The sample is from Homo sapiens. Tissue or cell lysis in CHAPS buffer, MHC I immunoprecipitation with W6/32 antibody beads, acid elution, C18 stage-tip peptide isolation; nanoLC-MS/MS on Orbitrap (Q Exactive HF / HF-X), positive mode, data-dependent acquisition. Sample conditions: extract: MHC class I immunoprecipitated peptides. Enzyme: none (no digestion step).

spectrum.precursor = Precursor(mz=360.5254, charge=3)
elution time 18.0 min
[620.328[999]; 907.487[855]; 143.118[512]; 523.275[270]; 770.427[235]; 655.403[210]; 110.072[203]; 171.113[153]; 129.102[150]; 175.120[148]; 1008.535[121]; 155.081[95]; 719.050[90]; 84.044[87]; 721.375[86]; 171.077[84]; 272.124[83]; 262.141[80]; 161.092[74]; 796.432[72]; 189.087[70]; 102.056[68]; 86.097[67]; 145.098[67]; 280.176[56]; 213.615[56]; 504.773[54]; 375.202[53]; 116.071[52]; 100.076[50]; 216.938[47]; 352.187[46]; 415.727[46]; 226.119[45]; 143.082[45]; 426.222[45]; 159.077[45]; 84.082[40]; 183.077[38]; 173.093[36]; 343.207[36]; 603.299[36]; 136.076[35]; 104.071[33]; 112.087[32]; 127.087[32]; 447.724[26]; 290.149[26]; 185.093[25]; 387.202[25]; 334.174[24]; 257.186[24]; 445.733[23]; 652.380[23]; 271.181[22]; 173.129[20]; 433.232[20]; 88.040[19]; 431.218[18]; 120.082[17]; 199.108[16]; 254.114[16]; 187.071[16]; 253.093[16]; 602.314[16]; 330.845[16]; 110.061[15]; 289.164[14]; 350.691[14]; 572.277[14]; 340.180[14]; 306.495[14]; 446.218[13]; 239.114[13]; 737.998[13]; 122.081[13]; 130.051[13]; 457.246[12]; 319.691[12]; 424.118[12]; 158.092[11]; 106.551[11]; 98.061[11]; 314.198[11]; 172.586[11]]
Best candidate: AVSTTPPHNR
Estimated probability: 99%
Modifications: none; Calculated monoisotopic mass: 1078.5520 Da; Precursor mass error: +2.2 ppm; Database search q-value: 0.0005; Protein: Ral GTPase-activating protein subunit beta (RALGAPB, Q86X10); Location: 375-384; Species: Homo sapiens; Stretches of unproven order: S3-T4
What each peak is: 175.120 y1, 289.164 y2, 426.222 y3, 213.615 y3^2+, 523.275 y4, 262.141 y4^2+, 620.328 y5, 721.375 y6, 1008.535 y9, 171.113 b2, 158.092 y1-NH3, 603.299 y5-NH3, 352.187 y6-H2O^2+, 387.202 b8-H2O^2+, 143.118 a2, 161.092 int ST-CO, 171.077 int ST-H2O, 189.087 int ST, 199.108 int TP, 446.218 int PPHN, 110.072 imm H, 112.087 imm R-NH3